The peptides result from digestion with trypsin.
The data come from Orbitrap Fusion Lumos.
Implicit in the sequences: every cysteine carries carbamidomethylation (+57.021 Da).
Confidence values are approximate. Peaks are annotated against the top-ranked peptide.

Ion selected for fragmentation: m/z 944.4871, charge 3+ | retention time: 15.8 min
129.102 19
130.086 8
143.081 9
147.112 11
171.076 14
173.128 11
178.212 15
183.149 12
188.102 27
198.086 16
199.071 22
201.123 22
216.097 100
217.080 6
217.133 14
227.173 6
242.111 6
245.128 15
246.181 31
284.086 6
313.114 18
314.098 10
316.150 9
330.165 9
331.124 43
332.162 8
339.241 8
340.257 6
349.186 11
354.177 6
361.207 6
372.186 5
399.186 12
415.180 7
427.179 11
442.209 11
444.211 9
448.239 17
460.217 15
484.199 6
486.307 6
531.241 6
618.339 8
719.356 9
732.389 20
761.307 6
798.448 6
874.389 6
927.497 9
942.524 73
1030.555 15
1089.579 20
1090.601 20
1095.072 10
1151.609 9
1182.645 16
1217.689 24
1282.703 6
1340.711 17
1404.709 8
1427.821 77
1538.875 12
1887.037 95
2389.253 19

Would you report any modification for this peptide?
No, none to report.

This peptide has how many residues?
26 residues.

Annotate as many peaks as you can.
147.112: y1
246.181: y2
361.207: y3
448.239: y4
618.339: y6
732.389: y7
942.524: y9
1089.579: y10
1217.689: y11
1427.821: y13
1887.037: y17
216.097: b2
331.124: b3
444.211: b4
531.241: b5
129.102: y1-H2O
130.086: y1-NH3
198.086: b2-H2O
199.071: b2-NH3
313.114: b3-H2O
314.098: b3-NH3
427.179: b4-NH3
188.102: a2
173.128: int LS-CO
201.123: int LS
217.080: int TD
217.133: int PF-CO
245.128: int PF
316.150: int DLS
330.165: int TDL
332.162: int PFS
339.241: int PIK
372.186: int NGLS
415.180: int LEGD
460.217: int PFSQ
486.307: int PIKF

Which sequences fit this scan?
NTDLSLEGDPFSQPIKFPINGLSDVK (prob. 99%)

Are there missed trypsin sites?
The chain stayed uncut after K16, which makes 1.

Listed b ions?
b2, b3, b4 and b5.

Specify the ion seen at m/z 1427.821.
The ion y13 gives the peak at m/z 1427.821; it corresponds to the last 13 residues (PIKFPINGLSDVK), charge 1+.